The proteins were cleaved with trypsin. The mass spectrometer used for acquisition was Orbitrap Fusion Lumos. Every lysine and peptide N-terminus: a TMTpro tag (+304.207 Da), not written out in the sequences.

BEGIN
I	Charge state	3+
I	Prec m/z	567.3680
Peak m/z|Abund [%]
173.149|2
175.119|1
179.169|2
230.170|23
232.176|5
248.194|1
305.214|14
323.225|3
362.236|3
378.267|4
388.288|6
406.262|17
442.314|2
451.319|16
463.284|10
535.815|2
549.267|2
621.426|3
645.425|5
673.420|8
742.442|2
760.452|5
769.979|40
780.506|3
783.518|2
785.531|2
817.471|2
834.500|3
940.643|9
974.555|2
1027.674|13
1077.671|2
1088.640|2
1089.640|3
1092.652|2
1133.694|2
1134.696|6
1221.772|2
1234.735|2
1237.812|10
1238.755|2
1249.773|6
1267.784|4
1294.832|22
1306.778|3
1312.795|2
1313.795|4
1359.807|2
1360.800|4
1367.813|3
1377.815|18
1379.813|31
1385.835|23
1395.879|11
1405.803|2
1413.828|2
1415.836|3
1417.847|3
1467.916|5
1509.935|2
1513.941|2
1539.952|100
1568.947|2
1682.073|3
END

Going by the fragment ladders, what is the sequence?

Precursor (3+) at m/z 567.3680: neutral mass 1699.082 Da.

Start at 19.018 (water plus a proton) and follow the y series from the C-terminus:
y1 451.319: +432.301 = K(+304.21)
y3 940.643: +489.324 = a gap that could be G + K(+304.21)
y4 1027.674: +87.031 = S
y6 1237.812: +210.138 = a gap that could be L/I + P
y7 1294.832: +57.020 = G
Remaining mass between the last y ion and MH+: 405.26 = T with the terminal +304.21

The b ladder begins at 1.007 (a proton) and is read from the N-terminus:
b1 406.262: +405.255 = T with the terminal +304.21
b2 463.284: +57.022 = G
b4 673.420: +210.136 = a gap that could be L/I + P
b5 760.452: +87.032 = S
b6 817.471: +57.019 = G
b7 1249.773: +432.302 = K(+304.21)
MH+ - H2O - last b ion: 432.31 = K(+304.21)

The steps fix TG<210.136>SGKK, where a mass stands for residues that they leave open.

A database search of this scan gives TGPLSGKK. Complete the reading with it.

PL weighs 210.137, for the gap of 210.136.
Its calculated mass is 1699.081 Da, and the precursor gives 1699.082.

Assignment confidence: 99%
Fragment assignments: 451.319 y_1 | 442.314 y_2++ | 940.643 y_3 | 1027.674 y_4 | 1237.812 y_6 | 1294.832 y_7 | 406.262 b_1 | 463.284 b_2 | 673.420 b_4 | 760.452 b_5 | 817.471 b_6 | 1249.773 b_7 | 742.442 b_5-H2O | 378.267 a_1 | 645.425 a_4 | 1221.772 a_7 | 305.214 whole tag